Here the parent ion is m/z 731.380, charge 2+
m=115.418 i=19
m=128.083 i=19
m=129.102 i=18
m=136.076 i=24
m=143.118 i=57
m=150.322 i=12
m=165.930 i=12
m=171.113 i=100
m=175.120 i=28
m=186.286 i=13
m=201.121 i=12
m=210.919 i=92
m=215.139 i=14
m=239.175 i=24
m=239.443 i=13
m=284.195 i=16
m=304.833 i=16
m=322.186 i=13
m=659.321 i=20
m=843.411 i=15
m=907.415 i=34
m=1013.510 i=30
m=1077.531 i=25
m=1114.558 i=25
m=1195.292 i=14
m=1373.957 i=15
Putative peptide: VALTGLTM(ox)AEHFR
Chance of being right: 99%
Monoisotopic mass: 1460.7446 Da
Share of listed intensity explained: 47%
Backbone bonds with an ion: 7 of 12
Protein match: ATP synthase subunit beta (atpD, P37809)
Protein positions: 228-240
Precursor neutral mass: 1460.745 Da
Peak assignments: 175.120 (y1), 322.186 (y2), 659.321 (y5), 907.415 (y7), 1077.531 (y9), 171.113 (b2), 284.195 (b3), 843.411 (y7-CH4SO), 143.118 (a2), 215.139 (int. LT)

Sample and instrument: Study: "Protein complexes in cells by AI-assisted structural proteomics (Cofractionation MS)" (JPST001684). Sample source (organism): Bacillus subtilis subsp. subtilis str. 168. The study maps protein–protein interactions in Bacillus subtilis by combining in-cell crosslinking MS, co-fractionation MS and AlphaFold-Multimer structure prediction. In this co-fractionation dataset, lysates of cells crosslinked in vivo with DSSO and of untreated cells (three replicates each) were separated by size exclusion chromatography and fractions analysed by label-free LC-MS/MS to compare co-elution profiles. Experimental condition: strain: 168. Protease for the digest: trypsin. These spectra were measured on Q Exactive.